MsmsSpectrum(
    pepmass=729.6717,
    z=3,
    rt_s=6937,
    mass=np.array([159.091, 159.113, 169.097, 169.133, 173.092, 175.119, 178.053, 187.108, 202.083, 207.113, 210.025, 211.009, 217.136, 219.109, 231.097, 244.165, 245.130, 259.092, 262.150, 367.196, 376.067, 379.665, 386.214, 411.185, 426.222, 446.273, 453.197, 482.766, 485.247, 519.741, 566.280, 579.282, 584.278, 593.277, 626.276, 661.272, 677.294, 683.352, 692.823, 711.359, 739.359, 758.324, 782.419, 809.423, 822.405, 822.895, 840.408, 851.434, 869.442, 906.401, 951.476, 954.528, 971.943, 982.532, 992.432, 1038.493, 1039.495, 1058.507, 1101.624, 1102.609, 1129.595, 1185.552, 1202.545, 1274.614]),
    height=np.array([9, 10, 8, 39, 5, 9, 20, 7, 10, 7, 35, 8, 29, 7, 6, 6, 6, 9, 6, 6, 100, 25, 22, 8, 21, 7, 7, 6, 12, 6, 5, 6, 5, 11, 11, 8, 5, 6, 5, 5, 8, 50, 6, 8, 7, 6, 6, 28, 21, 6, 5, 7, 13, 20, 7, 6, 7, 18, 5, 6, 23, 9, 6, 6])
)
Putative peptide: LMPDKKDFGYSFPC[+57.0215]DGPGR (0.90)
Elemental formula: C97H143N25O29S2; Mass error: +0.4 ppm; Backbone bonds with an ion: 7 of 18; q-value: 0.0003
Peak identities:
758.324 → y7+
217.136 → a2+
379.665 → y7++
386.214 → y4+
971.943 → y17++
175.119 → y1+
661.272 → y6+
453.197 → y8++
992.432 → y9+
245.130 → b2+

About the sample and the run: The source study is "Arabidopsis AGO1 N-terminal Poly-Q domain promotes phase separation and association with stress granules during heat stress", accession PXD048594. The material is from Arabidopsis thaliana. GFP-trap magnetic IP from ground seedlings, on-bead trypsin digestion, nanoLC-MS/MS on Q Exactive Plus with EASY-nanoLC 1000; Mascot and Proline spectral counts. Sample details: material: seedlings, GFP immunoprecipitate. Protease used: trypsin. The instrument in this experiment was Q Exactive Plus.